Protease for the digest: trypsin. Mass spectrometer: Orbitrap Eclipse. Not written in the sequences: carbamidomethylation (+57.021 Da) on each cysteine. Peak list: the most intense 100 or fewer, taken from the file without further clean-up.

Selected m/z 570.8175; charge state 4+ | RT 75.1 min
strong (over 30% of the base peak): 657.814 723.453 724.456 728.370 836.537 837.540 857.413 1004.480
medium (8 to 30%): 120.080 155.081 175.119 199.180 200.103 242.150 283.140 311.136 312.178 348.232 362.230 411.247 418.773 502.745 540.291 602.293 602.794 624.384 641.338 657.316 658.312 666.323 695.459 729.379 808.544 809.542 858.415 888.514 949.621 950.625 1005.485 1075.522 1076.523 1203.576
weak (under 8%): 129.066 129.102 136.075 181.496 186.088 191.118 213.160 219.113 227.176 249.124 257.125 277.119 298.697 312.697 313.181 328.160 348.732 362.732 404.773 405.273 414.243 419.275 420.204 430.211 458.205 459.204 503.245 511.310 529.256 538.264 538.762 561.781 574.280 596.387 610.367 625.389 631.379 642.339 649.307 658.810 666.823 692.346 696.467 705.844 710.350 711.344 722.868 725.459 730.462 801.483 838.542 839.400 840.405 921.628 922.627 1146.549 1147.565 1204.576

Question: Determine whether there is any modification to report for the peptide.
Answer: None to report.

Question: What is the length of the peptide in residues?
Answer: It contains 21 residues.

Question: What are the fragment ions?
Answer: 175.119 y1; 312.178 y2; 411.247 y3; 540.291 y4; 641.338 y5; 728.370 y6; 857.413 y7; 1004.480 y8; 502.745 y8^2+; 1075.522 y9; 538.264 y9^2+; 1146.549 y10; 1203.576 y11; 602.293 y11^2+; 666.323 y12^2+; 722.868 y13^2+; 414.243 b4; 624.384 b6; 312.697 b6^2+; 723.453 b7; 362.230 b7^2+; 836.537 b8; 418.773 b8^2+; 949.621 b9; 711.344 y6-NH3; 839.400 y7-H2O; 420.204 y7-H2O^2+; 529.256 y9-H2O^2+; 657.316 y12-H2O^2+; 657.814 y12-NH3^2+; 596.387 a6; 695.459 a7; 808.544 a8; 921.628 a9; 129.066 internal GA; 186.088 internal QG; 191.118 internal AF-CO; 199.180 internal LL-CO; 200.103 internal GAA; 213.160 internal LV; 219.113 internal AF; 227.176 internal LL; 242.150 internal LQ; 249.124 internal FE-CO; 257.125 internal QGA; 277.119 internal FE; 328.160 internal QGAA; 120.080 imm. F; 313.181 y2 M+1; 362.732 b7^2+ M+1; 419.275 b8^2+ M+1; 503.245 y8^2+ M+1; 538.762 y9^2+ M+1; 602.794 y11^2+ M+1; 625.389 b6 M+1; 642.339 y5 M+1; 658.312 y12-NH3^2+ M+1; 658.810 y12-NH3^2+ M+2; 666.823 y12^2+ M+1; 696.467 a7 M+1; 724.456 b7 M+1; 725.459 b7 M+2; 729.379 y6 M+1; 809.542 a8 M+1; 837.540 b8 M+1; 838.542 b8 M+2; 840.405 y7-H2O M+1; 858.415 y7 M+1; 922.627 a9 M+1; 950.625 b9 M+1; 1005.485 y8 M+1; 1076.523 y9 M+1; 1204.576 y11 M+1

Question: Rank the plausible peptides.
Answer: LGSRPLVLLQGAAFESTEVHR
How sure: confident, 99%